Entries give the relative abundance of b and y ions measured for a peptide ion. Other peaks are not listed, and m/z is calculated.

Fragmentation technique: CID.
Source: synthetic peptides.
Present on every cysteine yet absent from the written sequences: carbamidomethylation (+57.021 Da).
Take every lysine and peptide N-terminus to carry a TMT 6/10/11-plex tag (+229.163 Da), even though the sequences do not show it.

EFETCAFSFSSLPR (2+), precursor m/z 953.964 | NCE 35
272.1717	3	y2
359.2128	54	b1
385.2558	9	y3
472.2878	29	y4
506.2812	37	b2
559.3198	23	y5
586.2819	14	y10^2+
635.3238	71	b3
636.8057	14	y11^2+
701.3270	6	y12^2+
706.3882	17	y6
736.3715	31	b4
774.8612	9	y13^2+
793.4203	51	y7
896.4022	51	b5
940.4887	31	y8
967.4393	66	b6
1011.5258	34	y9
1114.5077	49	b7
1171.5564	51	y10
1201.5397	20	b8
1272.6041	100	y11
1348.6082	14	b9
1401.6467	46	y12
1435.6401	49	b10
1522.6721	11	b11
1548.7151	80	y13
1635.7562	17	b12
1732.8090	20	b13

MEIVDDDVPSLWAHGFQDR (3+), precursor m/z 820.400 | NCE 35
361.2107	4	b1
380.1803	12	y6^2+
415.6988	7	y7^2+
418.2045	5	y3
490.2533	19	b2
603.3373	30	b3
608.7965	9	y10^2+
622.2944	55	y5
702.4058	32	b4
706.8571	62	y12^2+
759.3533	58	y6
764.3706	28	y13^2+
821.8840	1	y14^2+
830.3904	46	y7
879.3975	5	y15^2+
919.4532	27	b14^2+
928.9318	27	y16^2+
932.4597	22	b6
947.9640	9	b15^2+
985.4738	11	y17^2+
1016.4697	49	y8
1021.4982	11	b16^2+
1047.4866	100	b7
1049.9951	14	y18^2+
1085.5275	19	b17^2+
1129.5537	11	y9
1143.0409	28	b18^2+
1146.5551	99	b8
1216.5858	9	y10
1313.6385	46	y11
1330.6398	4	b10
1443.7239	8	b11
1629.8032	4	b12
1700.8403	7	b13

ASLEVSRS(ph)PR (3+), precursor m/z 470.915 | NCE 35
175.1190	7	y1
272.1717	93	y2
341.6552	1	y5^2+
388.2393	1	b2
391.1895	8	y6^2+
455.7108	3	y7^2+
486.7874	4	b7^2+
501.3234	2	b3
512.2528	5	y8^2+
570.2866	100	b8^2+
618.8130	1	b9^2+
630.3660	11	b4
682.3032	2	y5
729.4344	2	b5

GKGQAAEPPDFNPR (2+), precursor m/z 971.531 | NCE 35
386.2146	1	y3
533.2831	57	y4
550.8268	1	b7^2+
644.4496	6	b2
648.3100	4	y5
701.4710	2	b3
705.3931	4	b10^2+
745.3628	2	y6
778.9273	1	b11^2+
828.4388	4	y13^2+
829.5296	6	b4
835.9487	4	b12^2+
842.4155	91	y7
884.4752	1	b13^2+
900.5667	11	b5
1042.4952	3	y9
1100.6465	100	b7
1113.5323	3	y10
1197.6992	1	b8
1298.6124	4	y12
1409.7789	52	b10
1556.8473	2	b11
1670.8903	6	b12
1767.9430	2	b13